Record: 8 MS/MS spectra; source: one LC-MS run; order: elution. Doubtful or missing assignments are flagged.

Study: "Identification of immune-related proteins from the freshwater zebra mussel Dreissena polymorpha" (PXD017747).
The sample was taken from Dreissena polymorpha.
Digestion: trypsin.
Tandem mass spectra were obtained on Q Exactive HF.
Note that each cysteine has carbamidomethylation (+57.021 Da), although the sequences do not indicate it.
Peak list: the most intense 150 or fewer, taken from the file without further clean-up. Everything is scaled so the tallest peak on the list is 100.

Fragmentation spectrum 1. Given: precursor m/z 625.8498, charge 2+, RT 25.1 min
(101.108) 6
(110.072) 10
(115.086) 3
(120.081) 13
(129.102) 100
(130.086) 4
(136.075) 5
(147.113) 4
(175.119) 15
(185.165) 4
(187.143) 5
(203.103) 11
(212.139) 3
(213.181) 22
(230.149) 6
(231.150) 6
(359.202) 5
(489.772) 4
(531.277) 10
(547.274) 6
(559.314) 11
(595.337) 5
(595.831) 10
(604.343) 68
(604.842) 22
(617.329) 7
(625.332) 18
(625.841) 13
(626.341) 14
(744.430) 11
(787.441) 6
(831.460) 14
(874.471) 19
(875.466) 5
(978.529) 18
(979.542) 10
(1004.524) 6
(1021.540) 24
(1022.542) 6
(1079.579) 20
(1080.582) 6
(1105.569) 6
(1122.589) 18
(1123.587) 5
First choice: KTFSGK(+43.01)SIRPS
Conf.: 85%
Calculated mass: 1249.6779 Da
Protein: Arp2/3 complex 34 kDa subunit (DPMN_062582, A0A9D4C9Z3)
Annotated peaks: [(203.10, "y2"), (359.20, "y3"), (559.31, "y5"), (787.44, "y7"), (874.47, "y8"), (1021.54, "y9"), (1122.59, "y10"), (230.15, "b2"), (1105.57, "y10-NH3"), (212.14, "b2-H2O"), (101.11, "a1"), (617.33, "precursor-NH3 2+"), (625.84, "precursor 2+"), (120.08, "imm F"), (626.34, "precursor 2+ isotope"), (1022.54, "y9 isotope"), (1123.59, "y10 isotope")]

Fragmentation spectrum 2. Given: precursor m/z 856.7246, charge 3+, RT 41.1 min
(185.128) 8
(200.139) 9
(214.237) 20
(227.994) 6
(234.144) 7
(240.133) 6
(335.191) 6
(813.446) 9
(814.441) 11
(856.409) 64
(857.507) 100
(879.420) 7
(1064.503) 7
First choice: LAAKDAEKEDDEGEGEWEEVTSK picked at isotope +3
Conf.: 60%
Annotated peaks: [(234.14, "y2"), (335.19, "y3"), (1064.50, "y9"), (185.13, "b2")]

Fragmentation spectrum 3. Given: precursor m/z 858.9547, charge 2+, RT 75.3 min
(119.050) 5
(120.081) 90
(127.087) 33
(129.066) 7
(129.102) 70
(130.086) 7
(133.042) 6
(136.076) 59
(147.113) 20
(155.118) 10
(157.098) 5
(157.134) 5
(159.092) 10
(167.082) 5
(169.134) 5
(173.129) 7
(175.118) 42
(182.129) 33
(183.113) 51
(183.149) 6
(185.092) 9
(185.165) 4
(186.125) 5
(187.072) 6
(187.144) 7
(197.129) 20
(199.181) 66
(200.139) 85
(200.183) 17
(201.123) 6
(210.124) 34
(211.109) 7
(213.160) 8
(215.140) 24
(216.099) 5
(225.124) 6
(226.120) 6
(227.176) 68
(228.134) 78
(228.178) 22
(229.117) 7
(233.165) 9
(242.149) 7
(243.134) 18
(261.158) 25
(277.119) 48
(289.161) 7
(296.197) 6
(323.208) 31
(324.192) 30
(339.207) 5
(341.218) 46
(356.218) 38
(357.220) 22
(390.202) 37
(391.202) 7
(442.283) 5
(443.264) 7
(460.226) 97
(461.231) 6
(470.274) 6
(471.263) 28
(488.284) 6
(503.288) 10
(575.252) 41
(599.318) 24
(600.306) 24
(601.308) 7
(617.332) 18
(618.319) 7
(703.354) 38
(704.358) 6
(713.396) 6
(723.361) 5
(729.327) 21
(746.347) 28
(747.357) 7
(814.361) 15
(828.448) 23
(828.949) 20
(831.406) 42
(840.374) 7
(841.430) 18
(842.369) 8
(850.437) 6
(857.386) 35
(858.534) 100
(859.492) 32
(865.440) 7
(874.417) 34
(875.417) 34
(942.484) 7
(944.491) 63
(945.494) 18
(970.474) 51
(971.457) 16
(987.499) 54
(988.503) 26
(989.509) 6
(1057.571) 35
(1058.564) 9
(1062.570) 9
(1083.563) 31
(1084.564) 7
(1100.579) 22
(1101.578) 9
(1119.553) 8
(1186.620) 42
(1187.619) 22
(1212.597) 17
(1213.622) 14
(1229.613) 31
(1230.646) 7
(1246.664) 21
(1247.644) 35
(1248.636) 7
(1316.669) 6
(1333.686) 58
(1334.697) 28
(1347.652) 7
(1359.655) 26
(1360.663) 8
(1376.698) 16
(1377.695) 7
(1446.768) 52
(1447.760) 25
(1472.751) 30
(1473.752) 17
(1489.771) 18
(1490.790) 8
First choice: QVLFEILQK(+43.01)DGNNR
Conf.: 90%
Calculated mass: 1715.8955 Da
Protein: Uncharacterized protein (DPMN_026635, A0A9D4LRI0)
Annotated peaks: [(175.12, "y1"), (289.16, "y2"), (460.23, "y4"), (575.25, "y5"), (746.35, "y6"), (874.42, "y7"), (987.50, "y8"), (1100.58, "y9"), (1229.61, "y10"), (1376.70, "y11"), (1489.77, "y12"), (228.13, "b2"), (341.22, "b3"), (488.28, "b4"), (617.33, "b5"), (729.33, "y6-NH3"), (970.47, "y8-NH3"), (1083.56, "y9-NH3"), (1212.60, "y10-NH3"), (1359.66, "y11-NH3"), (1472.75, "y12-NH3"), (210.12, "b2-H2O"), (211.11, "b2-NH3"), (323.21, "b3-H2O"), (324.19, "b3-NH3"), (470.27, "b4-H2O"), (471.26, "b4-NH3"), (599.32, "b5-H2O"), (600.31, "b5-NH3"), (713.40, "b6-NH3"), (200.14, "a2"), (850.44, "precursor-NH3 2+"), (185.17, "internal VL-CO"), (199.18, "internal IL-CO"), (213.16, "internal VL"), (215.14, "internal EI-CO"), (225.12, "internal EI-H2O"), (227.18, "internal IL"), (233.17, "internal LF-CO"), (242.15, "internal LQ"), (243.13, "internal EI"), (261.16, "internal LF"), (277.12, "internal FE"), (356.22, "internal EIL"), (390.20, "internal LFE"), (503.29, "internal LFEI"), (120.08, "imm F"), (200.18, "internal IL-CO isotope"), (228.18, "internal IL isotope"), (391.20, "internal LFE isotope"), (461.23, "y4 isotope"), (601.31, "b5-NH3 isotope"), (747.36, "y6 isotope"), (875.42, "y7 isotope"), (988.50, "y8 isotope"), (989.51, "y8 2nd isotope"), (1084.56, "y9-NH3 isotope"), (1101.58, "y9 isotope"), (1360.66, "y11-NH3 isotope"), (1377.70, "y11 isotope"), (1473.75, "y12-NH3 isotope")]

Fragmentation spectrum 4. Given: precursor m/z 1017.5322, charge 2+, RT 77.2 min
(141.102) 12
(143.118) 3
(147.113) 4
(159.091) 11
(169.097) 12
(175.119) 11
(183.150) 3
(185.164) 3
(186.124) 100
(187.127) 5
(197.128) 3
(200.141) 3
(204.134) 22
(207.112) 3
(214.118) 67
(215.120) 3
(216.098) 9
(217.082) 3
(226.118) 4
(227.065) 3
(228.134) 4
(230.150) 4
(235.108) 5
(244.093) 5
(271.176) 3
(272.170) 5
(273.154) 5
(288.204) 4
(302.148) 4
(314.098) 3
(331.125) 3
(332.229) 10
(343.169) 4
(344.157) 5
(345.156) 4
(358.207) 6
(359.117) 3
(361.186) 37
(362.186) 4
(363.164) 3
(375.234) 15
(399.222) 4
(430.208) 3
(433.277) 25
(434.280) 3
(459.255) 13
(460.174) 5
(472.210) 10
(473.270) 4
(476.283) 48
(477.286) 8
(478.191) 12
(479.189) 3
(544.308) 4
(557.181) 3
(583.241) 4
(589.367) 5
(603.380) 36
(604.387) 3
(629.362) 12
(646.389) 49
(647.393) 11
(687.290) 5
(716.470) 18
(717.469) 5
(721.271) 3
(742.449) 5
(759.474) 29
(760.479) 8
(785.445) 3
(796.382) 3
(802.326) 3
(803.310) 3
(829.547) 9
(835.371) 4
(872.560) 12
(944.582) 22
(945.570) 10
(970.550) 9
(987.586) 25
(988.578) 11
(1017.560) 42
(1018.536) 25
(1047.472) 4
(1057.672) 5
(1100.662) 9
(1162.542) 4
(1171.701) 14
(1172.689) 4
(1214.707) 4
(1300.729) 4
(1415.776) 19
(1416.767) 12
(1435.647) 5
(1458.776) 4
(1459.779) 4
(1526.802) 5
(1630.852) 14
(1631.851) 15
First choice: NVFSQDENIDIIGITK(+43.01)GK
Conf.: 90%
Calculated mass: 2033.0429 Da
Protein: Ribosomal protein L3 (DPMN_024036, A0A9D4LP06)
Annotated peaks: [(147.11, "y1"), (204.13, "y2"), (375.23, "y3"), (476.28, "y4"), (589.37, "y5"), (646.39, "y6"), (759.47, "y7"), (872.56, "y8"), (987.59, "y9"), (1100.66, "y10"), (1214.71, "y11"), (1458.78, "y13"), (214.12, "b2"), (361.19, "b3"), (1047.47, "b9"), (358.21, "y3-NH3"), (459.26, "y4-NH3"), (629.36, "y6-NH3"), (742.45, "y7-NH3"), (970.55, "y9-NH3"), (344.16, "b3-NH3"), (430.21, "b4-H2O"), (803.31, "b7-NH3"), (186.12, "a2"), (200.14, "internal NI-CO"), (207.11, "internal FS-CO"), (216.10, "internal SQ"), (228.13, "internal NI"), (235.11, "internal FS"), (244.09, "internal QD"), (273.15, "internal TK(+43.01)"), (331.13, "internal SQD"), (345.16, "internal FSQ-H2O"), (359.12, "internal DEN"), (363.16, "internal FSQ"), (399.22, "internal DIIG"), (478.19, "internal FSQD"), (187.13, "a2 isotope"), (215.12, "b2 isotope"), (362.19, "b3 isotope"), (477.29, "y4 isotope"), (647.39, "y6 isotope"), (760.48, "y7 isotope"), (1459.78, "y13 isotope")]

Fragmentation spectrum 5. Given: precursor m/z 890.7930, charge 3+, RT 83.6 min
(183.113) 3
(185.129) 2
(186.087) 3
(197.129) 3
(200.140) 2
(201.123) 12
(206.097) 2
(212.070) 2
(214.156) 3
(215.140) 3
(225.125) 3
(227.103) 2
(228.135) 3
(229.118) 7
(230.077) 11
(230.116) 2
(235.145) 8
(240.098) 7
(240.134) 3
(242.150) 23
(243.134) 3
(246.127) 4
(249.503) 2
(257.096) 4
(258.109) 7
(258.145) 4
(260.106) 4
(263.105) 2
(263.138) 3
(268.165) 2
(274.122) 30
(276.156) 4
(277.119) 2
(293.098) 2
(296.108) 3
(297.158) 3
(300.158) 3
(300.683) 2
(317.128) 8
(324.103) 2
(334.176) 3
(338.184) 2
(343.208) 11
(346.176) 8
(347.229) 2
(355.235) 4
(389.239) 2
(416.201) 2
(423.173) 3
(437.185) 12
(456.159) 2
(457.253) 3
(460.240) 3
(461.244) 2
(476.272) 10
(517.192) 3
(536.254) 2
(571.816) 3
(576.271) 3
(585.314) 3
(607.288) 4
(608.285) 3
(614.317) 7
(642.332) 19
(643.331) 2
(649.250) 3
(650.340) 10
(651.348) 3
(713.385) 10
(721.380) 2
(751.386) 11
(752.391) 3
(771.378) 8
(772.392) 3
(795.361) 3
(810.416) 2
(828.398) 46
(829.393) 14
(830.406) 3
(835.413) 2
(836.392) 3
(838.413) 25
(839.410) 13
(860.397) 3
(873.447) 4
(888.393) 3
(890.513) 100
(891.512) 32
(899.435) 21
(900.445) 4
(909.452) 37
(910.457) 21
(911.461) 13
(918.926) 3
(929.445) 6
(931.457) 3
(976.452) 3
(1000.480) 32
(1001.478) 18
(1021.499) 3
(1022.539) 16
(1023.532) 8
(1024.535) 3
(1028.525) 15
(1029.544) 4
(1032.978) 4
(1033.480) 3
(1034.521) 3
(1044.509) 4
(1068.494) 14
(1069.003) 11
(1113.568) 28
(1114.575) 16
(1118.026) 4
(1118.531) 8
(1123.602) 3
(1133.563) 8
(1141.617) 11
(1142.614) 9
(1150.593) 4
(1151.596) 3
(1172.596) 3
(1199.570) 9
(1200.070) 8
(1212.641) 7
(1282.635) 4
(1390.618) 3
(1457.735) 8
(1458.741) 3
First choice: TGLGGEVVSEVIMGQVLTAGEGQNPAR picked at isotope +1
Conf.: 99%
Calculated mass: 2668.3490 Da
Protein: Acetyl-CoA acetyltransferase (DPMN_042379, A0A9D4HYQ9)
Annotated peaks: [(343.21, "y3"), (457.25, "y4"), (585.31, "y5"), (642.33, "y6"), (771.38, "y7"), (828.40, "y8"), (899.44, "y9"), (1000.48, "y10"), (1113.57, "y11"), (1212.64, "y12"), (614.32, "b7"), (713.39, "b8"), (1028.53, "b11"), (1141.62, "b12"), (1457.74, "b15"), (1123.60, "b12-H2O"), (228.14, "internal GLG"), (230.12, "internal TAG"), (240.10, "internal AGE-H2O"), (258.11, "internal AGE"), (317.13, "internal MGQ"), (643.33, "y6 isotope"), (900.45, "y9 isotope"), (1001.48, "y10 isotope"), (1114.58, "y11 isotope"), (1142.61, "b12 isotope"), (1458.74, "b15 isotope")]

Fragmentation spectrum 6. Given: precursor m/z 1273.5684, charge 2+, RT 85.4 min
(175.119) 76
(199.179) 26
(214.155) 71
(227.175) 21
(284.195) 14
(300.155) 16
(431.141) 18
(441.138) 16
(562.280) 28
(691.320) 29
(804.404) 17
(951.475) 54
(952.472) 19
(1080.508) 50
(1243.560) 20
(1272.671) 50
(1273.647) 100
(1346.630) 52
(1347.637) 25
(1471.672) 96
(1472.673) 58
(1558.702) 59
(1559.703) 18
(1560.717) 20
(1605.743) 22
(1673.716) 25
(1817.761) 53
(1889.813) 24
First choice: LIADEDAGSDSPMYEFIENCLR picked at isotope +1
Conf.: 99%
Calculated mass: 2544.1149 Da
Protein: Coatomer subunit gamma (DPMN_129937, A0A9D4JYQ5)
Annotated peaks: [(175.12, "y1"), (562.28, "y4"), (691.32, "y5"), (804.40, "y6"), (951.48, "y7"), (1080.51, "y8"), (1243.56, "y9"), (1471.67, "y11"), (1558.70, "y12"), (1673.72, "y13"), (1817.76, "y15"), (227.18, "b2"), (199.18, "a2"), (300.16, "internal IAD"), (431.14, "internal ADED"), (952.47, "y7 isotope"), (1472.67, "y11 isotope"), (1559.70, "y12 isotope"), (1560.72, "y12 2nd isotope")]

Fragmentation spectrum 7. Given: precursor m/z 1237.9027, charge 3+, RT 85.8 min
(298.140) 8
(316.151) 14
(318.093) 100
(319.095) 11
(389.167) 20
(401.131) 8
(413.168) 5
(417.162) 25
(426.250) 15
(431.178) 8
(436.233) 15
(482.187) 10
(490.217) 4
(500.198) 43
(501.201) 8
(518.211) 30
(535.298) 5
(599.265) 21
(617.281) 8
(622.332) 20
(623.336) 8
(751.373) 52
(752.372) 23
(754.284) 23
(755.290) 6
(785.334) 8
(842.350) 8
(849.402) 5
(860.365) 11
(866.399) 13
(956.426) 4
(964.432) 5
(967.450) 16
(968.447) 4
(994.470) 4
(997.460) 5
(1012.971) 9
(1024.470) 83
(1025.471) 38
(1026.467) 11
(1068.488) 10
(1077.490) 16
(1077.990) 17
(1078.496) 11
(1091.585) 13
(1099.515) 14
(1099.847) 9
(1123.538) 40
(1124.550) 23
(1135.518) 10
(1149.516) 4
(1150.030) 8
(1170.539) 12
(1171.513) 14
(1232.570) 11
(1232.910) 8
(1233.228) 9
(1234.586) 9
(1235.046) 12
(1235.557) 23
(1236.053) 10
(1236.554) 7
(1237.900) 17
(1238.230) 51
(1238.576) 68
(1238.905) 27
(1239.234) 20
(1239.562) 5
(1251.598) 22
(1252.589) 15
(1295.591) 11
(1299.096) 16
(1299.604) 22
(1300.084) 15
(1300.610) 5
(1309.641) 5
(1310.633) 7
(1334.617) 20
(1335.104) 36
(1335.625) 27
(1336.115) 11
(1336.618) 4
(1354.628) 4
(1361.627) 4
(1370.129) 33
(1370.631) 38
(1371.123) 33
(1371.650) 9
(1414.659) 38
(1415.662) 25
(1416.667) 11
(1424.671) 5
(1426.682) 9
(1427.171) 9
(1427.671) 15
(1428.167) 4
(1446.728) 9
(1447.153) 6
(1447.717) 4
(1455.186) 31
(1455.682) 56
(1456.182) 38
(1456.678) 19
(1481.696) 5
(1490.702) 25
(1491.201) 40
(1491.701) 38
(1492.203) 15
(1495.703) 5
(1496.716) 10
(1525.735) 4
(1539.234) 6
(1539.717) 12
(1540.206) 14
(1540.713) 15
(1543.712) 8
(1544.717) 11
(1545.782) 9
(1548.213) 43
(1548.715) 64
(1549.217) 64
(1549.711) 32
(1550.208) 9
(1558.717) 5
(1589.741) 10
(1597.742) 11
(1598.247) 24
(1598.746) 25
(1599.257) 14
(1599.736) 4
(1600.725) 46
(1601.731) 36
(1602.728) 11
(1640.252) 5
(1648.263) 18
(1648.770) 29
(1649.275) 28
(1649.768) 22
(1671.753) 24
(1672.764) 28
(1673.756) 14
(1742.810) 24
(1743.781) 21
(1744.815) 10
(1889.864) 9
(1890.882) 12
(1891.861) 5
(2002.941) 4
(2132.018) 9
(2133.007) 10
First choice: SDDVTVDAGLAAKEADELFAAGEYQVGTDESVFNR with a sodium ion in place of a proton (+21.982 Da) (unlocalised)
Conf.: 90%
Protein: Annexin (DPMN_098065, A0A9D4R6A9)
Annotated peaks: [(436.23, "y3"), (535.30, "y4"), (622.33, "y5"), (751.37, "y6"), (866.40, "y7"), (967.45, "y8"), (1024.47, "y9"), (1123.54, "y10"), (1251.60, "y11"), (1414.66, "y12"), (1543.71, "y13"), (1600.73, "y14"), (1671.75, "y15"), (1742.81, "y16"), (1889.86, "y17"), (2002.94, "y18"), (2132.02, "y19"), (1235.05, "y22 2+"), (1299.10, "y23 2+"), (1334.62, "y24 2+"), (1370.13, "y25 2+"), (1426.68, "y26 2+"), (1455.19, "y27 2+"), (1490.70, "y28 2+"), (1548.21, "y29 2+"), (1597.74, "y30 2+"), (1648.26, "y31 2+"), (318.09, "b3"), (417.16, "b4"), (518.21, "b5"), (617.28, "b6"), (860.37, "b9"), (1149.52, "b23 2+"), (1361.63, "y25-NH3 2+"), (1481.70, "y28-H2O 2+"), (1539.72, "y29-NH3 2+"), (500.20, "b5-H2O"), (599.27, "b6-H2O"), (785.33, "b8-H2O"), (842.35, "b9-H2O"), (1335.63, "b26-H2O 2+"), (389.17, "a4"), (490.22, "a5"), (1237.90, "precursor 3+"), (298.14, "internal DVT-H2O"), (316.15, "internal DVT"), (431.18, "internal DDVT"), (319.10, "b3 isotope"), (501.20, "b5-H2O isotope"), (623.34, "y5 isotope"), (752.37, "y6 isotope"), (968.45, "y8 isotope"), (1025.47, "y9 isotope"), (1026.47, "y9 2nd isotope"), (1124.55, "y10 isotope"), (1235.56, "y22 2+ isotope"), (1236.05, "y22 2+ 2nd isotope"), (1236.55, "y22 2+ 3rd isotope"), (1238.23, "precursor 3+ isotope"), (1299.60, "y23 2+ isotope"), (1370.63, "y25 2+ isotope"), (1371.12, "y25 2+ 2nd isotope"), (1415.66, "y12 isotope"), (1416.67, "y12 2nd isotope"), (1455.68, "y27 2+ isotope"), (1456.18, "y27 2+ 2nd isotope"), (1456.68, "y27 2+ 3rd isotope"), (1491.20, "y28 2+ isotope"), (1491.70, "y28 2+ 2nd isotope"), (1492.20, "y28 2+ 3rd isotope"), (1544.72, "y13 isotope"), (1548.72, "y29 2+ isotope"), (1549.22, "y29 2+ 2nd isotope"), (1549.71, "y29 2+ 3rd isotope"), (1598.25, "y30 2+ isotope"), (1598.75, "y30 2+ 2nd isotope"), (1599.26, "y30 2+ 3rd isotope"), (1601.73, "y14 isotope"), (1602.73, "y14 2nd isotope"), (1648.77, "y31 2+ isotope"), (1649.28, "y31 2+ 2nd isotope"), (1649.77, "y31 2+ 3rd isotope"), (1672.76, "y15 isotope"), (1673.76, "y15 2nd isotope"), (1890.88, "y17 isotope"), (2133.01, "y19 isotope")]

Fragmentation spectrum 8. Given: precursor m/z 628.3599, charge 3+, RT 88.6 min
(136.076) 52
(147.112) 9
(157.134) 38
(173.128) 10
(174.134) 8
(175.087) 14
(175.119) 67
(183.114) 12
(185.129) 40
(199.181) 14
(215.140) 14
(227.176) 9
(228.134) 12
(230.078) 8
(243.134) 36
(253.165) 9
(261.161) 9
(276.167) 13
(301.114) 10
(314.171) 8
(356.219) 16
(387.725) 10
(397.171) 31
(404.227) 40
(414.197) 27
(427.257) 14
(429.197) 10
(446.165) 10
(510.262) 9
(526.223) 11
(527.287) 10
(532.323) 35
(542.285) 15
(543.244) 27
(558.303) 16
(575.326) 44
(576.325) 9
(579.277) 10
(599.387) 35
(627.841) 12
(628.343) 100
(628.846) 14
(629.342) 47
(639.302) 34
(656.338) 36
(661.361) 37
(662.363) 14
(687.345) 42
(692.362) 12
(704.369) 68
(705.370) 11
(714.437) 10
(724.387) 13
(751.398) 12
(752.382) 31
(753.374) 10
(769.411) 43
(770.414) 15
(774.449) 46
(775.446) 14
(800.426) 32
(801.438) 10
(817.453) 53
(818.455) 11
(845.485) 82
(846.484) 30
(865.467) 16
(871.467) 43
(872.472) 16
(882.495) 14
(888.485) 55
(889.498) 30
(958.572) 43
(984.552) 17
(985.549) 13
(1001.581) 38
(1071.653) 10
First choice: LNDALEILLALEK(+43.01)QTR
Conf.: 90%
Calculated mass: 1882.0524 Da
Protein: PCI domain-containing protein (DPMN_026575, A0A9D4LRE2)
Annotated peaks: [(175.12, "y1"), (276.17, "y2"), (404.23, "y3"), (575.33, "y4"), (704.37, "y5"), (817.45, "y6"), (888.49, "y7"), (1001.58, "y8"), (228.13, "b2"), (414.20, "b4"), (527.29, "b5"), (769.41, "b7"), (882.50, "b8"), (558.30, "y4-NH3"), (687.35, "y5-NH3"), (800.43, "y6-NH3"), (871.47, "y7-NH3"), (984.55, "y8-NH3"), (397.17, "b4-NH3"), (510.26, "b5-NH3"), (639.30, "b6-NH3"), (751.40, "b7-H2O"), (752.38, "b7-NH3"), (865.47, "b8-NH3"), (157.13, "internal AL-CO"), (185.13, "internal AL"), (199.18, "internal IL-CO"), (215.14, "internal LE-CO"), (227.18, "internal IL"), (230.08, "internal ND"), (243.13, "internal LE"), (301.11, "internal NDA"), (314.17, "internal ALE"), (356.22, "internal LEI"), (427.26, "internal ALEI"), (429.20, "internal DALE"), (576.33, "y4 isotope"), (705.37, "y5 isotope"), (770.41, "b7 isotope"), (818.46, "y6 isotope"), (872.47, "y7-NH3 isotope"), (985.55, "y8-NH3 isotope")]